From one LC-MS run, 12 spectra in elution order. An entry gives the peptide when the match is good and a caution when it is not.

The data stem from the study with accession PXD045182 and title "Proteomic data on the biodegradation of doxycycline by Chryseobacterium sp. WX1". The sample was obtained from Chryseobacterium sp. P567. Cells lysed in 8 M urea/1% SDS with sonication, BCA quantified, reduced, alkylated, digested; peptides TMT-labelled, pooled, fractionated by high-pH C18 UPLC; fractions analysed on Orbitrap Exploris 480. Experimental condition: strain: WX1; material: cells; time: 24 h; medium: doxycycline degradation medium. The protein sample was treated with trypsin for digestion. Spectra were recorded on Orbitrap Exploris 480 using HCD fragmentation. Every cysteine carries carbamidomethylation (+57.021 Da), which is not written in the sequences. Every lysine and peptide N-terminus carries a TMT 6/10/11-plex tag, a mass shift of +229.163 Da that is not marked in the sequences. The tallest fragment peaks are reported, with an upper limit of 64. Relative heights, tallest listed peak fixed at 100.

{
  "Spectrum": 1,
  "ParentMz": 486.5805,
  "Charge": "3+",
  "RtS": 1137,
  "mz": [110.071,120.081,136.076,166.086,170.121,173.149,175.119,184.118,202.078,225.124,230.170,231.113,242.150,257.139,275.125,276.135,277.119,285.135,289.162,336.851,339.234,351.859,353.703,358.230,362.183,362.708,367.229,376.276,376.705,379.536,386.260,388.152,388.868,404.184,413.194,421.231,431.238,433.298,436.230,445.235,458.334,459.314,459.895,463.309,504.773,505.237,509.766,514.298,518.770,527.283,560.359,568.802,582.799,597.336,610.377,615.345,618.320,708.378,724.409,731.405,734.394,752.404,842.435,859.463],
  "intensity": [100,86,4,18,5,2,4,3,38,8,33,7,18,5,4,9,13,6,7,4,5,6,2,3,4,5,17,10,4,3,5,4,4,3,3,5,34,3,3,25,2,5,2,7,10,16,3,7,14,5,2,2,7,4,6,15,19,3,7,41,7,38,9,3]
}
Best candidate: HFTHHFQQF
Estimated probability: 0.99
Alternatives: n/a
Precursor error: -0.4 ppm
Cleavages seen: 8 of 8
Ion assignments: imm(H) at 110.071 | imm(F) at 120.081 | y1 at 166.086 | b1++ at 184.118 | cleaved tag at 230.170 | int(HF-CO) at 257.139 | int(HH) at 275.125 | y2-H2O at 276.135 | y2-NH3 at 277.119 | int(HF) at 285.135 | a1 at 339.234 | b1 at 367.229 | b4++ at 376.705 | int(HFQ) at 413.194 | b5-H2O++ at 436.230 | b5++ at 445.235 | b6-H2O++ at 509.766 | b2 at 514.298 | b6++ at 518.770 | b7++ at 582.799 | b3-H2O at 597.336 | b3 at 615.345 | a4 at 724.409 | b4-H2O at 734.394 | b4 at 752.404

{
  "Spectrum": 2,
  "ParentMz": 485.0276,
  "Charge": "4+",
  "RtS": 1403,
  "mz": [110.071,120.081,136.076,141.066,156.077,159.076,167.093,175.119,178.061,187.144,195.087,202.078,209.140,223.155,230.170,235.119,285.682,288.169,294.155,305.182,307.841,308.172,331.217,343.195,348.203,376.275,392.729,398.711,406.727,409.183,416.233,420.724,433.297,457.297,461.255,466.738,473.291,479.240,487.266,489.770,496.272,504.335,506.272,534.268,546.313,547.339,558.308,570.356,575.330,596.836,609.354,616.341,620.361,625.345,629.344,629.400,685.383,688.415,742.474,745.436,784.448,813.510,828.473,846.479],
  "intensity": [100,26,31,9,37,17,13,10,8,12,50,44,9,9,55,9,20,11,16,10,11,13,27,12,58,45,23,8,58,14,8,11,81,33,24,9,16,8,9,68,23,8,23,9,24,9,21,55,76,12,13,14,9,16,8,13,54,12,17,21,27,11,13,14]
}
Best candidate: APIVTVM(+15.99)GHVDHGK via the M+2 peak
Estimated probability: 0.99
Alternatives: n/a
Cleavages seen: 7 of 13
Ion assignments: imm(H) at 110.071 | cleaved tag at 230.170 | y3++ at 285.682 | int(GHV) at 294.155 | y6+++ at 307.841 | y4++ at 343.195 | y1 at 376.275 | y5++ at 392.729 | int(GHVD) at 409.183 | y2 at 433.297 | y6++ at 461.255 | y7++ at 489.770 | y3 at 570.356 | y4 at 685.383 | y5 at 784.448

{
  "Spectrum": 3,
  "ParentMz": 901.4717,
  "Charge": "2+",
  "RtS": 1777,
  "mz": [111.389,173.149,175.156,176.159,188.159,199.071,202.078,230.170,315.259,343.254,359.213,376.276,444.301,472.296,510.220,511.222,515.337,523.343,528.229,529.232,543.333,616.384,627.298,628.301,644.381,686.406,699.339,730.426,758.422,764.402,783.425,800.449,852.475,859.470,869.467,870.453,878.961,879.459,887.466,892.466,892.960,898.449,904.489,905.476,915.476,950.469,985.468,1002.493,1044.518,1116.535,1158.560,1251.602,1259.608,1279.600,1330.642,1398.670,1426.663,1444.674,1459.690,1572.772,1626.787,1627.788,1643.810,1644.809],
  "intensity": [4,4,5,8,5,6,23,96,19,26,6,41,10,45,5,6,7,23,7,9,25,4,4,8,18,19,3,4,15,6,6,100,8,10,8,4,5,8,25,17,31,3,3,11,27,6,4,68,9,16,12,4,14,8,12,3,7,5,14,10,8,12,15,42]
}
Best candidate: LEATNEN(+0.98)NYFK
Estimated probability: 0.99
Alternatives: n/a
Precursor error: -0.6 ppm
Cleavages seen: 10 of 10
Ion assignments: cleaved tag at 230.170 | a1 at 315.259 | b1 at 343.254 | y1 at 376.276 | a2 at 444.301 | b2 at 472.296 | a3 at 515.337 | y2 at 523.343 | b3 at 543.333 | a4 at 616.384 | b4 at 644.381 | y3 at 686.406 | a5 at 730.426 | b5 at 758.422 | y4-NH3 at 783.425 | y4 at 800.449 | a6 at 859.470 | b6 at 887.466 | prec-H2O++ at 892.466 | prec-NH3++ at 892.960 | y5-NH3 at 898.449 | y5 at 915.476 | b7-NH3 at 985.468 | b7 at 1002.493 | y6 at 1044.518 | b8 at 1116.535 | y7 at 1158.560 | a9 at 1251.602 | y8 at 1259.608 | b9 at 1279.600 | y9 at 1330.642 | a10 at 1398.670 | b10 at 1426.663 | y10 at 1459.690

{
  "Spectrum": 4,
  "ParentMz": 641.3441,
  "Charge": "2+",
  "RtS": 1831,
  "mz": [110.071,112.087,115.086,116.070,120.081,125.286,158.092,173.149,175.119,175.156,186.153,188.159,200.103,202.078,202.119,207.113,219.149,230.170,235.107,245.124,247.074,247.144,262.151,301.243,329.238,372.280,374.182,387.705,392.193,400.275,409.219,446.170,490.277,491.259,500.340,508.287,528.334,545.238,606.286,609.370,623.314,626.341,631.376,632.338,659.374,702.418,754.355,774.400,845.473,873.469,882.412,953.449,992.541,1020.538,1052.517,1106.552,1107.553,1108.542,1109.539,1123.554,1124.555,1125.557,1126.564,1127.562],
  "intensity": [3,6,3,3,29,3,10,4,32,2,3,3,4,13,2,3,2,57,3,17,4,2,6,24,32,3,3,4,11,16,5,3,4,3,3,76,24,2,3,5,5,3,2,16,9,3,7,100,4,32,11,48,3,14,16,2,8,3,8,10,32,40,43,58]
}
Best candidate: VAQMDVFSR
Estimated probability: 0.99
Alternatives: n/a
Precursor error: -1.1 ppm
Cleavages seen: 8 of 8
Ion assignments: imm(R-NH3) at 112.087 | imm(F) at 120.081 | y1-NH3 at 158.092 | y1 at 175.119 | int(AQ) at 200.103 | int(FS-CO) at 207.113 | int(VF-CO) at 219.149 | cleaved tag at 230.170 | int(FS) at 235.107 | y2-NH3 at 245.124 | int(MD) at 247.074 | int(VF) at 247.144 | y2 at 262.151 | a1 at 301.243 | b1 at 329.238 | a2 at 372.280 | y3-NH3 at 392.193 | b2 at 400.275 | y3 at 409.219 | int(AQMD) at 446.170 | y4-H2O at 490.277 | y4-NH3 at 491.259 | a3 at 500.340 | y4 at 508.287 | b3 at 528.334 | y5-NH3 at 606.286 | y5 at 623.314 | a4 at 631.376 | prec-H2O++ at 632.338 | b4 at 659.374 | y6 at 754.355 | b5 at 774.400 | a6 at 845.473 | b6 at 873.469 | y7 at 882.412 | y8 at 953.449 | a7 at 992.541 | b7 at 1020.538

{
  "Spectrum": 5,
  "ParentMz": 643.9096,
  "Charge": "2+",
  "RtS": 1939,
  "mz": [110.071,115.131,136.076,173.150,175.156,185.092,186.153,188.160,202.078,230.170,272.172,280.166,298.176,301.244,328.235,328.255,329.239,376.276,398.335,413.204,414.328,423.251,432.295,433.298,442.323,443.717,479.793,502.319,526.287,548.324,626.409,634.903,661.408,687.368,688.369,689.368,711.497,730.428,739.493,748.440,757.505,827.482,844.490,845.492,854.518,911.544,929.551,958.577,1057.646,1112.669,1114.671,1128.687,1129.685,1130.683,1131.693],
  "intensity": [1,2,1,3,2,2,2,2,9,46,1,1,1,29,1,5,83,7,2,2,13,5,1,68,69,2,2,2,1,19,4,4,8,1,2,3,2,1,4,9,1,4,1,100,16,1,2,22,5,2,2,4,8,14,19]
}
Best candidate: VIPSLN(+0.98)GK
Estimated probability: 0.99
Alternatives: n/a
Precursor error: +2.7 ppm
Cleavages seen: 7 of 7
Ion assignments: int(PS) at 185.092 | cleaved tag at 230.170 | int(IPS-H2O) at 280.166 | int(IPS) at 298.176 | a1 at 301.244 | b1 at 329.239 | y1 at 376.276 | int(PSLN(+0.98)) at 413.204 | a2 at 414.328 | y6++ at 423.251 | y2 at 433.298 | b2 at 442.323 | y7++ at 479.793 | y3 at 548.324 | b4 at 626.409 | prec-H2O++ at 634.903 | y4 at 661.408 | a5 at 711.497 | y5-H2O at 730.428 | b5 at 739.493 | y5 at 748.440 | y6-H2O at 827.482 | y6 at 845.492 | b6 at 854.518 | b7 at 911.544 | y7 at 958.577

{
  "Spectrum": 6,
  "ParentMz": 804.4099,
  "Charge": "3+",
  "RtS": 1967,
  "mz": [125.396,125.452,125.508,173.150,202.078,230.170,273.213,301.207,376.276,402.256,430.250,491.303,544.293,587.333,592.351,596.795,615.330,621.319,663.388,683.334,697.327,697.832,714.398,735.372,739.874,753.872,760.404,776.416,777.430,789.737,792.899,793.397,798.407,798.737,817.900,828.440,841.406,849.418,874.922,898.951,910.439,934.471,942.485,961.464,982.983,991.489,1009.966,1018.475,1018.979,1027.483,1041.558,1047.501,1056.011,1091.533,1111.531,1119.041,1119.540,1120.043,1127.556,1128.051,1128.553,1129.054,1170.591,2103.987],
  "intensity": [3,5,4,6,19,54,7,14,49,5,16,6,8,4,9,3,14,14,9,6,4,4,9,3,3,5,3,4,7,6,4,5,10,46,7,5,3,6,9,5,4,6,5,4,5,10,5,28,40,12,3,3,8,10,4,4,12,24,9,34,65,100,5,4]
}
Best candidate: no reliable match

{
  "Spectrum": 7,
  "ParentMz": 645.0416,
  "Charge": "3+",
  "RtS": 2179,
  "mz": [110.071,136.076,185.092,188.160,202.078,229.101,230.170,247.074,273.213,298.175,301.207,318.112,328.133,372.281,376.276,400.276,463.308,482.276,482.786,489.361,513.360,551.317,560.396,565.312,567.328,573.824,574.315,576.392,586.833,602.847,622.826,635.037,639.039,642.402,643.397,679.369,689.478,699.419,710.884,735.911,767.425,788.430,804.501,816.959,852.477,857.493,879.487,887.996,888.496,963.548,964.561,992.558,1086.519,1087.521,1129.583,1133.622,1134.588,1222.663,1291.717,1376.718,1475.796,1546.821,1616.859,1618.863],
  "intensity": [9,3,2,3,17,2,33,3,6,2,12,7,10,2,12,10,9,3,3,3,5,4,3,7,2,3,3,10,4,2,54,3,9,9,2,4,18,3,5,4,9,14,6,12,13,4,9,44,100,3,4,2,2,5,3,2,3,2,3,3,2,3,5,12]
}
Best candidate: no confident match

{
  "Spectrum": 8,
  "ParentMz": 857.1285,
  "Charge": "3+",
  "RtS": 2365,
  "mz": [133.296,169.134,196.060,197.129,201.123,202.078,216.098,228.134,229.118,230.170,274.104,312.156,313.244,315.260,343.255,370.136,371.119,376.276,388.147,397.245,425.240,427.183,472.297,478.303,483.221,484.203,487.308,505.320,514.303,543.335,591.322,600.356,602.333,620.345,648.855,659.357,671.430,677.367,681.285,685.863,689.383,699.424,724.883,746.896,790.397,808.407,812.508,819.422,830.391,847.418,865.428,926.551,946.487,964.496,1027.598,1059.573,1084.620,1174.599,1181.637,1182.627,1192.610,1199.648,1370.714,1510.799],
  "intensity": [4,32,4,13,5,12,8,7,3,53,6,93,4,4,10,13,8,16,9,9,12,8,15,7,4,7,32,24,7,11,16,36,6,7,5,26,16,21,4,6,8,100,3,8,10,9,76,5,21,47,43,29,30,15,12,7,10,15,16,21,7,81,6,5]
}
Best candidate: none found

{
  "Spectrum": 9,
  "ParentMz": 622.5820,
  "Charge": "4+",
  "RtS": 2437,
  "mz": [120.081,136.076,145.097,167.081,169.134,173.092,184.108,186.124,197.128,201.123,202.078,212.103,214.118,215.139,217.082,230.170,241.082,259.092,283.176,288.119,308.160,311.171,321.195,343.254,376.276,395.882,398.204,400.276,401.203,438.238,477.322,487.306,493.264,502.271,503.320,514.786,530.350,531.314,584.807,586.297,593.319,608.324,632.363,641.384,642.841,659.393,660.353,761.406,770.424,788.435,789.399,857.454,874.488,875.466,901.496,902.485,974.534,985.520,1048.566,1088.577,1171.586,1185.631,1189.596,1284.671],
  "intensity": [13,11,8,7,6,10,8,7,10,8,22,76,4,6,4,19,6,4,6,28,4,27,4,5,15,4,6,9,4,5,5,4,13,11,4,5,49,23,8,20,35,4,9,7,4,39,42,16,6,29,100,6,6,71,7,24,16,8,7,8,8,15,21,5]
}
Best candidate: LGMEELTADIPNVSEEAT(-18.01)K
Estimated probability: 0.65
Alternatives: another sequence or form (0.35)
Ion assignments: int(TA-CO) at 145.097 | int(TA) at 173.092 | int(PN-CO) at 184.108 | int(NV-CO) at 186.124 | int(LT-H2O) at 197.128 | int(PN) at 212.103 | int(NV) at 214.118 | int(LT) at 215.139 | int(SE) at 217.082 | cleaved tag at 230.170 | int(EE-H2O) at 241.082 | int(EE) at 259.092 | int(TAD) at 288.119 | int(PNV) at 311.171 | y4-H2O++ at 321.195 | b1 at 343.254 | y1 at 376.276 | int(PNVS) at 398.204 | b2 at 400.276 | int(LTAD) at 401.203 | y6++ at 438.238 | a3 at 503.320 | y3 at 530.350 | b3 at 531.314 | y9-NH3++ at 584.807 | y9++ at 593.319 | a4 at 632.363 | y4-H2O at 641.384 | y4 at 659.393 | b4 at 660.353 | a5 at 761.406 | y5-H2O at 770.424 | y5 at 788.435 | b5 at 789.399 | y6-H2O at 857.454 | a6 at 874.488 | y6 at 875.466 | b6 at 902.485 | y7 at 974.534 | b7-H2O at 985.520 | y8 at 1088.577 | b9-H2O at 1171.586 | y9 at 1185.631 | b9 at 1189.596 | b10-H2O at 1284.671

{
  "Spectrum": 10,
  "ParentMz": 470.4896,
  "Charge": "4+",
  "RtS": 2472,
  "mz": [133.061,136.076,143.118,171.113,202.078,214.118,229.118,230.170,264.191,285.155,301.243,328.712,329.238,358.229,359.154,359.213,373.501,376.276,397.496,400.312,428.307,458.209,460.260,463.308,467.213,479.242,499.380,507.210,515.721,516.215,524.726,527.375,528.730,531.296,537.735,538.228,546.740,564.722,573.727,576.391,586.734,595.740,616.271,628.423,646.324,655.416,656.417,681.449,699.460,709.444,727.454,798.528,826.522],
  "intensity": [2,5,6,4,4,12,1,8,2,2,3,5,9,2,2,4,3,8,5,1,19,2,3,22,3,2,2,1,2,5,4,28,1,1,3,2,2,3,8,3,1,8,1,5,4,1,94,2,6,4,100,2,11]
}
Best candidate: ETADYLDDILSK plus a calcium ion in place of two protons (+37.947 Da), site not determined
Estimated probability: 0.40
Alternatives: another sequence or form (0.60)
Ion assignments: imm(Y) at 136.076 | cleaved tag at 230.170 | b1 at 359.213 | y1 at 376.276 | b2 at 460.260 | y2 at 463.308 | y6++ at 479.242 | b3 at 531.296 | y3 at 576.391 | b4 at 646.324

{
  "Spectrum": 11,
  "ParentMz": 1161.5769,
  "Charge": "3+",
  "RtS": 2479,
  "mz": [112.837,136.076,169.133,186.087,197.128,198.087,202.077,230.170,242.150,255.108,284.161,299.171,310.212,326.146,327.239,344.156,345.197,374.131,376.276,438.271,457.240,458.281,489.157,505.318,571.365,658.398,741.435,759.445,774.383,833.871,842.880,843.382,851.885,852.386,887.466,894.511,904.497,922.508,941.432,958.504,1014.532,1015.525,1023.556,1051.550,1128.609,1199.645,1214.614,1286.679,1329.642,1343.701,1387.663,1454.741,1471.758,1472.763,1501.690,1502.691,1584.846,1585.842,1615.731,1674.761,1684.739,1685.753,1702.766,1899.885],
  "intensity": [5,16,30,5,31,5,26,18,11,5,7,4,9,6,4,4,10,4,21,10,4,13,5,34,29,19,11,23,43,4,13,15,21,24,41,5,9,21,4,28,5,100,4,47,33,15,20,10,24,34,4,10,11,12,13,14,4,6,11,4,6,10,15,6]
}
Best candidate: DLLSTYEYDGDNSPVIQGSALGALN(-17.03)GDEK
Estimated probability: 0.70
Alternatives: another sequence or form (0.30)
Ion assignments: imm(Y) at 136.076 | int(PV-CO) at 169.133 | int(QG) at 186.087 | int(PV) at 197.128 | cleaved tag at 230.170 | int(IQ) at 242.150 | int(SPV) at 284.161 | int(IQG) at 299.171 | int(PVI) at 310.212 | int(QGSA) at 344.156 | b1 at 345.197 | int(GDNS) at 374.131 | y1 at 376.276 | int(PVIQ) at 438.271 | b2 at 458.281 | y2 at 505.318 | b3 at 571.365 | b4 at 658.398 | b5-H2O at 741.435 | b5 at 759.445 | y5 at 774.383 | y6 at 887.466 | a6 at 894.511 | b6-H2O at 904.497 | b6 at 922.508 | y7 at 958.504 | y8 at 1015.525 | a7 at 1023.556 | b7 at 1051.550 | y9 at 1128.609 | y10 at 1199.645 | b8 at 1214.614 | y11 at 1286.679 | b9 at 1329.642 | y12 at 1343.701 | y13-NH3 at 1454.741 | y13 at 1471.758 | y13 isotope at 1472.763 | b11 at 1501.690 | b11 isotope at 1502.691 | y14 at 1584.846 | y14 isotope at 1585.842 | b12 at 1615.731 | a13 at 1674.761 | b13-H2O at 1684.739 | b13-H2O isotope at 1685.753 | b13 at 1702.766

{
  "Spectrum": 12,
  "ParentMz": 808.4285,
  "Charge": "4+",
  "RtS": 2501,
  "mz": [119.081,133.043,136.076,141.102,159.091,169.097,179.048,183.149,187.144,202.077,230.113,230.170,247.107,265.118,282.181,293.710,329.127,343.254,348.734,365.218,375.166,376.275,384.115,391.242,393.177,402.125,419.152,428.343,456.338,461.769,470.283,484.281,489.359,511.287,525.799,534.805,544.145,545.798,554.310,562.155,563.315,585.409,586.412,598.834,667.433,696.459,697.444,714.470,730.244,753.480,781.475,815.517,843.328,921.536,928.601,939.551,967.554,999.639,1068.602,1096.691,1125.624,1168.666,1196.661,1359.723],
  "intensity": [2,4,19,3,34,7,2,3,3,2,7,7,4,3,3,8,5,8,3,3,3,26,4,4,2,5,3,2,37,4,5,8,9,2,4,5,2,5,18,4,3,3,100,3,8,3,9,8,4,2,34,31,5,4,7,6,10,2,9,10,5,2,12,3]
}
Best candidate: LIPNNWTGAYTLN(+0.98)GGGDCPAITQPIK
Estimated probability: 0.90
Alternatives: n/a
Precursor error: +0.1 ppm
Cleavages seen: 17 of 25
Ion assignments: imm(C(cam)) at 133.043 | imm(Y) at 136.076 | int(PA-CO) at 141.102 | imm(W) at 159.091 | int(PA) at 169.097 | int(TQ) at 230.113 | cleaved tag at 230.170 | int(YT-H2O) at 247.107 | int(YT) at 265.118 | int(PAI) at 282.181 | y3++ at 293.710 | int(CPA) at 329.127 | b1 at 343.254 | y1 at 376.275 | int(TGAY) at 393.177 | a2 at 428.343 | b2 at 456.338 | y2 at 489.359 | int(PAITQ) at 511.287 | y3 at 586.412 | b4 at 667.433 | y4-H2O at 696.459 | y4-NH3 at 697.444 | y4 at 714.470 | a5 at 753.480 | b5 at 781.475 | y5 at 815.517 | y6 at 928.601 | b6 at 967.554 | y7 at 999.639 | b7 at 1068.602 | y8 at 1096.691 | b8 at 1125.624 | a9 at 1168.666 | b9 at 1196.661 | b10 at 1359.723